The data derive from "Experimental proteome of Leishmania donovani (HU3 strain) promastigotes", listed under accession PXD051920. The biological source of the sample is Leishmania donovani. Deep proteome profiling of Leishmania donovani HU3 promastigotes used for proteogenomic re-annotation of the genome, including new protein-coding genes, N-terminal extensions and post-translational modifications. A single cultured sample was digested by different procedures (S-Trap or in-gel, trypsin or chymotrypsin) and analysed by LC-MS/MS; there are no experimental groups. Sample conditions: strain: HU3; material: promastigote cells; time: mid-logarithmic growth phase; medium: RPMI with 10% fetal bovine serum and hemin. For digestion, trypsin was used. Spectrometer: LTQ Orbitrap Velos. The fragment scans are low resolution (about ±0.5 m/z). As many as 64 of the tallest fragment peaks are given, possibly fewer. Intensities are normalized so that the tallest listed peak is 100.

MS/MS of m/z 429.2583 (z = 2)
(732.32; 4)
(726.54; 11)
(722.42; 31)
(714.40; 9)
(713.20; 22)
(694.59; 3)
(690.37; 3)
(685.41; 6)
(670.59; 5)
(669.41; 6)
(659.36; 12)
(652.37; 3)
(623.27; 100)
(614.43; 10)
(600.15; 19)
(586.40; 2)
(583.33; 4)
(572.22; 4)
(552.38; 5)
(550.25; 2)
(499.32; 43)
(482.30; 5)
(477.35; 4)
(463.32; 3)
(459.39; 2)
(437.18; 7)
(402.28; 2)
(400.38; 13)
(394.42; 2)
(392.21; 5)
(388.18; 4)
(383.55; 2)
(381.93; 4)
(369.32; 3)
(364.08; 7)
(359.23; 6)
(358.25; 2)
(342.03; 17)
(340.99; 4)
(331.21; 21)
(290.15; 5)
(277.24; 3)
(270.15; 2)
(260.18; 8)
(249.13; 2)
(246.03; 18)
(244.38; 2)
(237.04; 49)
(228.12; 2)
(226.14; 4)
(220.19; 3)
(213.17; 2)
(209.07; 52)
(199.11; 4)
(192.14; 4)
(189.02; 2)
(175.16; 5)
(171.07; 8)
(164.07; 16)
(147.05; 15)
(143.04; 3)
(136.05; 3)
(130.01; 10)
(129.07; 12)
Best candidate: MGGIVRPK
How sure: 0.99
Other contenders: -
Modifications: none
Molecular formula: C37H68N12O9S
Theoretical neutral mass: 856.4953 Da
Mass error: +7.9 ppm
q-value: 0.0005
Order not shown by the fragments: none
Peaks accounted for: y4 499.32; a4 331.21; b3 246.03; y1 147.05; y3 400.38; y1-H2O 129.07; y7 726.54; b6 614.43; b2-H2O 171.07; b4 359.23; y6 669.41; y2 244.38; b2 189.02; b3-H2O 228.12